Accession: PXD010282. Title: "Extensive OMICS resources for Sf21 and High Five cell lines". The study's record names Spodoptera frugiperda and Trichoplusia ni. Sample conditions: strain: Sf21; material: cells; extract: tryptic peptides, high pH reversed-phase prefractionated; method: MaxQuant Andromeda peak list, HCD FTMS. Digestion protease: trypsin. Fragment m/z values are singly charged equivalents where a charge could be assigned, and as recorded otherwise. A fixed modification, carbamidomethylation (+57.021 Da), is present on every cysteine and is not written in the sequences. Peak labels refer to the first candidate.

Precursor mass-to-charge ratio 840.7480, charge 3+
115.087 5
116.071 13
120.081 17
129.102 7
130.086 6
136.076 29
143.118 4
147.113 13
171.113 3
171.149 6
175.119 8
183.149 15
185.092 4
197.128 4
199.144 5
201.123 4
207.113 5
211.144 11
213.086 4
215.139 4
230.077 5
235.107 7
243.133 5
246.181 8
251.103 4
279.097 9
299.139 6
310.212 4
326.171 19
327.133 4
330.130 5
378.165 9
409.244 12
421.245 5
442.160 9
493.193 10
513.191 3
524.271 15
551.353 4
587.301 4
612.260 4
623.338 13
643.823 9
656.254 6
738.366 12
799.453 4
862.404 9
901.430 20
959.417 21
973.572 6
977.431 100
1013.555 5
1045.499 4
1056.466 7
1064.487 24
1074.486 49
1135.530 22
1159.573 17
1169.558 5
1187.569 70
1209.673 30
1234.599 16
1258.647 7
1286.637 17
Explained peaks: 977.431 [b8], 1187.569 [b10], 1074.486 [b9], 136.076 [imm(Y)], 1064.487 [y8], 1135.530 [y9], 959.417 [b8-H2O], 901.430 [y7], 326.171 [int. DPL], 1159.573 [a10], 120.081 [imm(F)], 1286.637 [b11], 1234.599 [y10], 183.149 [int. PL-CO], 524.271 [y4], 147.113 [y1], 623.338 [y5], 738.366 [y6], 409.244 [y3], 211.144 [int. PL], 493.193 [int. YDVD], 643.823 [b11^2+], 378.165 [int. YDV], 442.160 [int. YYD], 279.097 [int. YD], 862.404 [b7], 246.181 [y2], 235.107 [int. AY], 1258.647 [a11], 1056.466 [b9-H2O], 129.102 [y1-H2O], 130.086 [y1-NH3], 171.149 [int. VV-CO], 299.139 [b5-NH3^2+], 199.144 [int. VV], 207.113 [int. AY-CO], 330.130 [int. DVD], 1169.558 [b10-H2O], 230.077 [b2], 213.086 [int. DP], 143.118 [int. VA-CO], 310.212 [int. PLV], 251.103 [int. YD-CO], 327.133 [int. YY], 185.092 [int. DP-CO], 171.113 [int. VA]
Proposed sequence: DNIRDFTDPLVVAYYDVDYVK
Probability correct: 99%
Molecular formula: C116H170N26O37
Precursor error: +0.1 ppm
Explained intensity: 85%
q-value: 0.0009
Observed mass: 2519.222 Da
Residues whose order the peaks leave open: D1-N2, I3-T7